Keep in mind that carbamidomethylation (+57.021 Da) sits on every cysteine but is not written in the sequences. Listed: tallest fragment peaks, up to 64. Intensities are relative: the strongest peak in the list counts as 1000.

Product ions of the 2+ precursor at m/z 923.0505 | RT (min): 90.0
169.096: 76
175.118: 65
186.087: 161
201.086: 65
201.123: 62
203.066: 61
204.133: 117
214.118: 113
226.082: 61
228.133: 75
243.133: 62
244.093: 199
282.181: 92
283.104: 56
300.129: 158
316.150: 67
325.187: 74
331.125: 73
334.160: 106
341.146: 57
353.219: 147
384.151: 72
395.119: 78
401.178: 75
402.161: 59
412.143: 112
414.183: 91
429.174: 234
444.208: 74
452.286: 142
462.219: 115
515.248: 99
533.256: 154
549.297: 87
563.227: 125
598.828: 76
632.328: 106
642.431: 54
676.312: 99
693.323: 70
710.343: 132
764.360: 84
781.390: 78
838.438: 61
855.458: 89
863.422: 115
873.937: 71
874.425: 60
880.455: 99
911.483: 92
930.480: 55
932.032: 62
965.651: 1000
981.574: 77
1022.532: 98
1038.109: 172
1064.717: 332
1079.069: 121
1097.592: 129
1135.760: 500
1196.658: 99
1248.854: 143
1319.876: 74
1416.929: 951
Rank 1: ANNEPALAVPLLLQIIR
Posterior probability: 99%
Modified residues: none | Theoretical neutral mass: 1844.0884 Da | Precursor error: -1.0 ppm | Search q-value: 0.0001 | From protein: Slr1160 protein (slr1160, P74233) | Position in protein: 144-160 | Organism: Synechocystis sp. | Precursor neutral mass: 1844.086 Da
What each peak is: 175.12 = y1 | 642.43 = y5 | 965.65 = y8 | 1064.72 = y9 | 1135.76 = y10 | 1248.85 = y11 | 1319.88 = y12 | 1416.93 = y13 | 186.09 = b2 | 300.13 = b3 | 429.17 = b4 | 710.34 = b7 | 781.39 = b8 | 880.46 = b9 | 283.10 = b3-17 | 412.14 = b4-17 | 693.32 = b7-17 | 764.36 = b8-17 | 863.42 = b9-17 | 401.18 = a4 | 169.10 = PA internal | 226.08 = NE-18 internal | 244.09 = NE internal | 282.18 = PAL internal | 341.15 = NEP internal | 353.22 = PALA internal | 452.29 = PALAV internal

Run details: The specimen is from Synechocystis sp. PCC 6803 substr. GT-S. Experimental condition: treatment: BS3 chemical cross-linking. Digest: trypsin. Instrument of acquisition: Q Exactive HF.